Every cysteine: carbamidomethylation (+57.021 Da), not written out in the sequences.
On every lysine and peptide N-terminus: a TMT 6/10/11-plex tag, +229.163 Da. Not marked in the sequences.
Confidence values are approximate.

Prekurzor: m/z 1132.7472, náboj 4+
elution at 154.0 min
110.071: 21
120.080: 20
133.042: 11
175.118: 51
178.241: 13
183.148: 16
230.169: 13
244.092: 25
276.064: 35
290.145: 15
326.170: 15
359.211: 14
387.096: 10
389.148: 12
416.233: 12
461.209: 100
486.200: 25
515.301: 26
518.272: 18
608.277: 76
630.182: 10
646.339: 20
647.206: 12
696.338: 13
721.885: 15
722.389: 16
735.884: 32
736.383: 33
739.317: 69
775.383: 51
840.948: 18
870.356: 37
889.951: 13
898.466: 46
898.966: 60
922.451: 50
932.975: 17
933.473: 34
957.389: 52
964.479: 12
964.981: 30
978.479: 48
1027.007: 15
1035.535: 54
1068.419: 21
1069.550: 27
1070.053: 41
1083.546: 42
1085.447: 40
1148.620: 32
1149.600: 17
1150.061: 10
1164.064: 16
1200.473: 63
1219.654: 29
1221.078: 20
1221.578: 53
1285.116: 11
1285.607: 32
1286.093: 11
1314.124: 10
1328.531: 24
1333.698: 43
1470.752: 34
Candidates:
- EGVMEFLLANHPLDCPICDQGGECDLQDQSMMFGNDR - near certain, 99%
Elemental formula: C185[13C]4H292N51[15N]O65S6
Precursor mass error: +0.6 ppm
Backbone bonds with an ion: 27 of 36
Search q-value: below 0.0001
Protein: NADH-ubiquinone oxidoreductase 75 kDa subunit, mitochondrial (NDUFS1, A0ABI7ZB33)
Organism: Felis catus
Precursor neutral mass: 4526.960 Da
Peak annotations:
110.071: 21 <imm. H>
120.080: 20 <imm. F>
133.042: 11 <imm. C(cam)>
175.118: 51 <y1+>
178.241: 13 <n/a>
183.148: 16 <n/a>
230.169: 13 <tag ion>
244.092: 25 <internal DQ>
276.064: 35 <internal DC>
290.145: 15 <y2+>
326.170: 15 <internal PLD>
359.211: 14 <b1+>
387.096: 10 <n/a>
389.148: 12 <internal LDC>
416.233: 12 <b2+>
461.209: 100 <y4+>
486.200: 25 <internal PLDC>
515.301: 26 <b3+>
518.272: 18 <n/a>
608.277: 76 <y5+>
630.182: 10 <n/a>
646.339: 20 <b4+>
647.206: 12 <n/a>
696.338: 13 <internal PLDCPI>
721.885: 15 <n/a>
722.389: 16 <n/a>
735.884: 32 <b11++>
736.383: 33 <b11++ isotope>
739.317: 69 <y6+>
775.383: 51 <b5+>
840.948: 18 <b13++>
870.356: 37 <y7+>
889.951: 13 <b14-NH3++>
898.466: 46 <b14++>
898.966: 60 <b14++ isotope>
922.451: 50 <b6+>
932.975: 17 <n/a>
933.473: 34 <n/a>
957.389: 52 <y8+>
964.479: 12 <n/a>
964.981: 30 <n/a>
978.479: 48 <b15++>
1027.007: 15 <b16++>
1035.535: 54 <b7+>
1068.419: 21 <y9-NH3+>
1069.550: 27 <n/a>
1070.053: 41 <n/a>
1083.546: 42 <b17++>
1085.447: 40 <y9+>
1148.620: 32 <b8+>
1149.600: 17 <n/a>
1150.061: 10 <n/a>
1164.064: 16 <n/a>
1200.473: 63 <y10+>
1219.654: 29 <b9+>
1221.078: 20 <b19++>
1221.578: 53 <b19++ isotope>
1285.116: 11 <n/a>
1285.607: 32 <n/a>
1286.093: 11 <n/a>
1314.124: 10 <n/a>
1328.531: 24 <y11+>
1333.698: 43 <b10+>
1470.752: 34 <b11+>

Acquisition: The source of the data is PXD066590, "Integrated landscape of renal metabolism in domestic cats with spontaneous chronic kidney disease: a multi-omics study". The sample is from Felis catus. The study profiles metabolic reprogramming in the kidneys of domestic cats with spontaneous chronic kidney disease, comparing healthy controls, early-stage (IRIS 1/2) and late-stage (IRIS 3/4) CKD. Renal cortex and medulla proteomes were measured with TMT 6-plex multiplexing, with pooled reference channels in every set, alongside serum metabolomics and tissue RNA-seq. The sample: material: kidney cortex. Enzymatic digestion was performed using trypsin. The mass spectrometer was Orbitrap Fusion Lumos.